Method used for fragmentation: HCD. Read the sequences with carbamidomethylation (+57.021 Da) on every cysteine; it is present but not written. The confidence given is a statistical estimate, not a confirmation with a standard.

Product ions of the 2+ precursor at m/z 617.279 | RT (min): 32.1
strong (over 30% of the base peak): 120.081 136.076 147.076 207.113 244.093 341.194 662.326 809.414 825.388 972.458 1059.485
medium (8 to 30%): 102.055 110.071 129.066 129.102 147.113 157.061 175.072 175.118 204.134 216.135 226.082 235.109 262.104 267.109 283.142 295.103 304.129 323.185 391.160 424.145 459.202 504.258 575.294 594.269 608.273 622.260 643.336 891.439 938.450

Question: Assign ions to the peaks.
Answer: 147.11 y1, 204.13 y2, 341.19 y3, 504.26 y4, 575.29 y5, 662.33 y6, 825.39 y7, 972.46 y8, 1059.49 y9, 175.07 b2, 262.10 b3, 129.10 y1-H2O, 323.19 y3-H2O, 157.06 b2-H2O, 244.09 b3-H2O, 391.16 b4-H2O, 147.08 a2, 608.27 precursor-H2O++, 207.11 int(SF-CO), 235.11 int(SF), 459.20 int(SAYH), 110.07 H immonium, 120.08 F immonium, 136.08 Y immonium

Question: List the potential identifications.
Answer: {"SSSFYSAYHGK": "99%"}

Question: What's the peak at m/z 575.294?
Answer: The signal at m/z 575.294 corresponds to y5, namely the last 5 residues (AYHGK), charge 1+.

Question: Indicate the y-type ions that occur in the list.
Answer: y1, y2, y3, y4, y5, y6, y7, y8 and y9.

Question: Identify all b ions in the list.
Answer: b2 and b3.

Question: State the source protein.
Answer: Ketosamine-3-kinase (FN3KRP, Q9HA64), residues 256 to 266.